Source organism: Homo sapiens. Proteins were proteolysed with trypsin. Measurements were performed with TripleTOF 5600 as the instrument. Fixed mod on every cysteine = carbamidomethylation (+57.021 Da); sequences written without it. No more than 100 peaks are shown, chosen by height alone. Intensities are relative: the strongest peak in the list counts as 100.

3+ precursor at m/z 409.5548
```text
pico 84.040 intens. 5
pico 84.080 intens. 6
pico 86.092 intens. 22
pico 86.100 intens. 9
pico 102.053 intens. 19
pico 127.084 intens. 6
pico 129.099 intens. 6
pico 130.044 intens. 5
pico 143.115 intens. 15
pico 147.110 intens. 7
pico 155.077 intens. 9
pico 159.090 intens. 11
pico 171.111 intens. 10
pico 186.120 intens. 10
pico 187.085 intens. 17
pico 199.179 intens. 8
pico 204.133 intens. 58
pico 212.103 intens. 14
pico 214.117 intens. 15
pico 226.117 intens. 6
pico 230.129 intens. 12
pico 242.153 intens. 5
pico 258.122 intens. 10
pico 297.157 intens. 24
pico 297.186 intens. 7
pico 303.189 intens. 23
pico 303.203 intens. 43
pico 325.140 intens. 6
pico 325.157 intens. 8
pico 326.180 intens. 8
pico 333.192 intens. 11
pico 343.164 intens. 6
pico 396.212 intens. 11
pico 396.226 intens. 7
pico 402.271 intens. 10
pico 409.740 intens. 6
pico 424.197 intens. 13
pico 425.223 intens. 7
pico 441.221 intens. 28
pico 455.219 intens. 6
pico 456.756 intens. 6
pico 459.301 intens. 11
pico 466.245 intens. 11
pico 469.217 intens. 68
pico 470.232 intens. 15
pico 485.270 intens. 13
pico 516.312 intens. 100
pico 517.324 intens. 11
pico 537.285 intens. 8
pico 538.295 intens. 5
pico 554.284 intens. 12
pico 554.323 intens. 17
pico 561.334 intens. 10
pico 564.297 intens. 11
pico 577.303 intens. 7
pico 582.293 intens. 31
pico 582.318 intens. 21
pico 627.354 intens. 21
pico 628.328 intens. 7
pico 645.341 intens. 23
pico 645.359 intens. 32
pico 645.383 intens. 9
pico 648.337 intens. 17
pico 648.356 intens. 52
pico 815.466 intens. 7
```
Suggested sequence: AWGPGLEGGVVGK, secure, 99%
PTMs: none
Molecular formula: C56H87N15O16
Monoisotopic mass: 1225.6455 Da
Mass error: -2.4 ppm
Bonds covered: 11 of 12
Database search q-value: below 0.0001
Protein: Filamin-A (FLNA, P21333)
Residues: 581-593
Species: Homo sapiens
Observed mass: 1225.643 Da
Order not fixed by the main ion series: A1-W2
Fragment annotation: 84.08 [imm K-NH3]; 147.11 [y1]; 159.09 [imm W]; 171.11 [internal-GL]; 204.13 [y2]; 212.10 [internal-GPG]; 214.12 [internal-GGV]; 230.13 [a2]; 258.12 [b2]; 303.20 [y3]; 402.27 [y4]; 441.22 [a5]; 456.76 [y10 2+]; 459.30 [y5]; 469.22 [b5]; 485.27 [y11 2+]; 516.31 [y6]; 564.30 [b6-H2O]; 582.29 [b6]; 627.35 [y7-H2O]; 628.33 [y7-NH3]; 645.36 [y7]; 815.47 [y9]